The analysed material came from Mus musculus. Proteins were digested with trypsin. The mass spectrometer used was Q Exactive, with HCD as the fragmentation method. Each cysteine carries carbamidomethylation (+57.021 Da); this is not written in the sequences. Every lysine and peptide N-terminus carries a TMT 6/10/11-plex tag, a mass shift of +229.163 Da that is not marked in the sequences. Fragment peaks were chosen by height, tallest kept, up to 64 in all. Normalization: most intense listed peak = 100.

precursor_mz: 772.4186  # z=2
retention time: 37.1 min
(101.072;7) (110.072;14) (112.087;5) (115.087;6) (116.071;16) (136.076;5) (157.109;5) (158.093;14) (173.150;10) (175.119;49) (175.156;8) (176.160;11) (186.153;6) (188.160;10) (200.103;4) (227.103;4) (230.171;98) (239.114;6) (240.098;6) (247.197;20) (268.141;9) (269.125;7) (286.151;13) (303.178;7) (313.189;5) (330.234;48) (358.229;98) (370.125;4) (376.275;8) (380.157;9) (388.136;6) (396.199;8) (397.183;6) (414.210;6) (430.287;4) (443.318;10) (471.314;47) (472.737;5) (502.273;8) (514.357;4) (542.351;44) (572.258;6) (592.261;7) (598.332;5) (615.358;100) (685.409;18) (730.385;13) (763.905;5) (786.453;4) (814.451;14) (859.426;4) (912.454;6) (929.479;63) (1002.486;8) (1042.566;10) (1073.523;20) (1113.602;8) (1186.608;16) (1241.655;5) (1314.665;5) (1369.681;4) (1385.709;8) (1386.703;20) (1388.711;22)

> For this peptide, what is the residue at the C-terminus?
R, that is, arginine.

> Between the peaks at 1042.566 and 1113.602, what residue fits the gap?
Difference 71.036, in line with alanine (A) (residue mass 71.037).

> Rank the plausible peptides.
QLAE(me)EDLAQQR
Confidence in the match: 0.90

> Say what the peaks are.
615.358 y5+, 230.171 whole tag, 358.229 b1+, 929.479 b6+, 175.119 y1+, 330.234 a1+, 471.314 b2+, 542.351 b3+, 1073.523 y9+, 685.409 b4+, 1186.608 y10+, 158.093 y1-NH3+, 814.451 b5+, 730.385 y6+, 286.151 y2-NH3+, 1042.566 b7+, 443.318 a2+, 1002.486 y8+, 1113.602 b8+, 502.273 y4+, 303.178 y2+, 101.072 immonium Q, 912.454 b6-NH3+, 414.210 y3-NH3+, 388.136 internal E(me)ED, 112.087 immonium R-NH3, 313.189 internal LAQ, 1241.655 b9+, 763.905 precursor-NH3++, 157.109 y1-H2O+, 598.332 y5-NH3+, 786.453 a5+, 514.357 a3+, 859.426 y7+, 370.125 internal E(me)ED-H2O, 200.103 internal AQ

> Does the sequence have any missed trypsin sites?
Zero.

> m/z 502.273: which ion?
The ion y4+ accounts for m/z 502.273: the last 4 residues (AQQR), charge 1+.

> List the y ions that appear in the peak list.
y1, y2, y4, y5, y6, y7, y8, y9 and y10.

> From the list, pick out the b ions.
b1, b2, b3, b4, b5, b6, b7, b8 and b9.